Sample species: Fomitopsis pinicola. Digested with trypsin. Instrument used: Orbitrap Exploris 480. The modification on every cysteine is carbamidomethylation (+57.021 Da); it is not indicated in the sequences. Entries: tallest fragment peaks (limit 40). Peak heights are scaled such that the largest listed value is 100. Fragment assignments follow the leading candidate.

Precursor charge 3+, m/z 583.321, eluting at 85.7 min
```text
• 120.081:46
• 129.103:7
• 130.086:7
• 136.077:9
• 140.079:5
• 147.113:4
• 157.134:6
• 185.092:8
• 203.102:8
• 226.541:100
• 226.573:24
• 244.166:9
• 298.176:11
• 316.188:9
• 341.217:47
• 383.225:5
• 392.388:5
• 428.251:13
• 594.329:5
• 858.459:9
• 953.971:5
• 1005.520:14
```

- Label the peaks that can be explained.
  147.113 y1 +K
244.166 y2 +P
341.217 y3 +P
428.251 y4 +S
858.459 y8
1005.520 y9 +F
203.102 b2 +TT
316.188 b3 +L
129.103 y1-H2O
130.086 y1-NH3
185.092 b2-H2O
298.176 b3-H2O
120.081 F immonium

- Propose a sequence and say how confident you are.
  TTLVNTLFSTELSPPK
Estimated confidence: very strong

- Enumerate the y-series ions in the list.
  y1, y2, y3, y4, y8 and y9.

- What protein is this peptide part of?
  Septin-type G domain-containing protein (FOMPIDRAFT_1170470, S8DQJ7, Fomitopsis schrenkii), residues 45 to 60.

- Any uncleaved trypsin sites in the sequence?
  Zero.